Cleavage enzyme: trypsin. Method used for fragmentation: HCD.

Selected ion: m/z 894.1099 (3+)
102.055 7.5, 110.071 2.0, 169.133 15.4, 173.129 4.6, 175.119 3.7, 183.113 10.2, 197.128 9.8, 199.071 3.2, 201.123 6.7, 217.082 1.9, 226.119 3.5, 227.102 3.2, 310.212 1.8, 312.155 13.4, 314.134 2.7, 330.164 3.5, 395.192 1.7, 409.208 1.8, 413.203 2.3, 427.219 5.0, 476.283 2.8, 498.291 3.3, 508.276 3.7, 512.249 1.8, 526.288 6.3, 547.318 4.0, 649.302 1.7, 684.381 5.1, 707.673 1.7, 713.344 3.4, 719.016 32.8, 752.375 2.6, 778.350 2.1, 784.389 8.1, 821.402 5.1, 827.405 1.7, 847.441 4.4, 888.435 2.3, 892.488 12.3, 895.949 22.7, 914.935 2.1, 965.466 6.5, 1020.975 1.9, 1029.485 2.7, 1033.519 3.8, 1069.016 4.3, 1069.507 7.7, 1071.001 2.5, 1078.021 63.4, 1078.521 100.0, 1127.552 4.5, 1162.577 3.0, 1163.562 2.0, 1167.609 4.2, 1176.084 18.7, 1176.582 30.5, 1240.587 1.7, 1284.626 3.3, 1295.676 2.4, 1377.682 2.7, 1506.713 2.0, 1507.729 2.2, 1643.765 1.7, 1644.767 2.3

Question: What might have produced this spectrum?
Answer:
1) LSEPVPQTNAHESKEWYHASLTR (prob. 99%)

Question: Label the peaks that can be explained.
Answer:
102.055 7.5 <imm E>, 110.071 2.0 <imm H>, 169.133 15.4 <internal PV-28>, 173.129 4.6 <a2>, 175.119 3.7 <y1>, 183.113 10.2 <b2-18>, 197.128 9.8 <internal PV>, 199.071 3.2 <internal SE-18>, 201.123 6.7 <b2>, 217.082 1.9 <internal SE>, 226.119 3.5 <internal PQ>, 227.102 3.2 <internal EP>, 310.212 1.8 <none>, 312.155 13.4 <b3-18>, 314.134 2.7 <internal SEP>, 330.164 3.5 <b3>, 395.192 1.7 <none>, 409.208 1.8 <b4-18>, 413.203 2.3 <internal SEPV>, 427.219 5.0 <b4>, 476.283 2.8 <y4>, 498.291 3.3 <a5>, 508.276 3.7 <b5-18>, 512.249 1.8 <internal PQTNA>, 526.288 6.3 <b5>, 547.318 4.0 <y5>, 649.302 1.7 <internal PQTNAH>, 684.381 5.1 <y6>, 707.673 1.7 <none>, 713.344 3.4 <none>, 719.016 32.8 <none>, 752.375 2.6 <none>, 778.350 2.1 <none>, 784.389 8.1 <y20^3>, 821.402 5.1 <none>, 827.405 1.7 <y21^3>, 847.441 4.4 <y7>, 888.435 2.3 <precursor-17^3>, 892.488 12.3 <none>, 895.949 22.7 <none>, 914.935 2.1 <y15^2>, 965.466 6.5 <y16^2>, 1020.975 1.9 <y17-17^2>, 1029.485 2.7 <y17^2>, 1033.519 3.8 <y8>, 1069.016 4.3 <y18-18^2>, 1069.507 7.7 <y18-17^2>, 1071.001 2.5 <none>, 1078.021 63.4 <y18^2>, 1078.521 100.0 <y18^2 13C>, 1127.552 4.5 <y19^2>, 1162.577 3.0 <y9>, 1163.562 2.0 <none>, 1167.609 4.2 <none>, 1176.084 18.7 <y20^2>, 1176.582 30.5 <y20^2 13C>, 1240.587 1.7 <y21^2>, 1284.626 3.3 <none>, 1295.676 2.4 <none>, 1377.682 2.7 <y11>, 1506.713 2.0 <y12>, 1507.729 2.2 <y12 13C>, 1643.765 1.7 <y13>, 1644.767 2.3 <y13 13C>